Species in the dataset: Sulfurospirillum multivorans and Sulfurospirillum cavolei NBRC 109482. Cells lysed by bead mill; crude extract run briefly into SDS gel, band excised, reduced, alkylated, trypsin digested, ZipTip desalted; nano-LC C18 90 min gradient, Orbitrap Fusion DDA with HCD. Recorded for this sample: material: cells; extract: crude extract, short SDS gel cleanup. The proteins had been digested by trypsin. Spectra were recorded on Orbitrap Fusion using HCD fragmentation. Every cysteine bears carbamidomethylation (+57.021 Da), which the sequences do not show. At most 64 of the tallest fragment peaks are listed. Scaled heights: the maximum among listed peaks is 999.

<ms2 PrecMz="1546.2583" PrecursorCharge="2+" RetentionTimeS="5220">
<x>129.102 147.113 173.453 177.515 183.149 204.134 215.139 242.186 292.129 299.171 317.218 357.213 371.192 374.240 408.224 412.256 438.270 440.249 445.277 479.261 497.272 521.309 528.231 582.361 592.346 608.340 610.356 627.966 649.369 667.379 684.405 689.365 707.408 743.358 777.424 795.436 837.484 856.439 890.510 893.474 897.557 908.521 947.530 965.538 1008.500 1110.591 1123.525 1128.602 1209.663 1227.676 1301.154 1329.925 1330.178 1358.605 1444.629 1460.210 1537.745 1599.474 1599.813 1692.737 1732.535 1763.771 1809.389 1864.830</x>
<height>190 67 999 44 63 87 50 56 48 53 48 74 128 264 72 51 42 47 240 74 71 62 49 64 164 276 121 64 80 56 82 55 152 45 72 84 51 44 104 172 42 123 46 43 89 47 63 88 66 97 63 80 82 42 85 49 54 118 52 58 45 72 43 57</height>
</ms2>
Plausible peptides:
1) ATGPLGLGQLGYVTAFTSSM[+15.9949]DDGEVYAGLGK, 0.99
Modifications: oxidation on M20
Chemical formula: C136H211N33O47S
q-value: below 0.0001
Observed mass: 3090.502 Da
Labelled peaks:
129.102  y1-H2O
147.113  y1
204.134  y2
292.129  int. YAG
299.171  int. LGQ
317.218  y3
357.213  y4-NH3
374.240  y4
412.256  a5
438.270  int. PLGLG
440.249  b5
445.277  y5
479.261  b6-H2O
497.272  b6
582.361  a7
592.346  b7-H2O
608.340  y6
610.356  b7
649.369  b8-H2O
667.379  b8
707.408  y7
777.424  b9-H2O
795.436  b9
890.510  b10-H2O
893.474  y9
908.521  b10
947.530  b11-H2O
965.538  b11
1008.500  y10
1110.591  b12-H2O
1123.525  y11
1128.602  b12
1209.663  b13-H2O
1227.676  b13
1444.629  y14
1460.210  y29^2
1537.745  precursor-NH3^2
1692.737  y16
1763.771  y17
1864.830  y18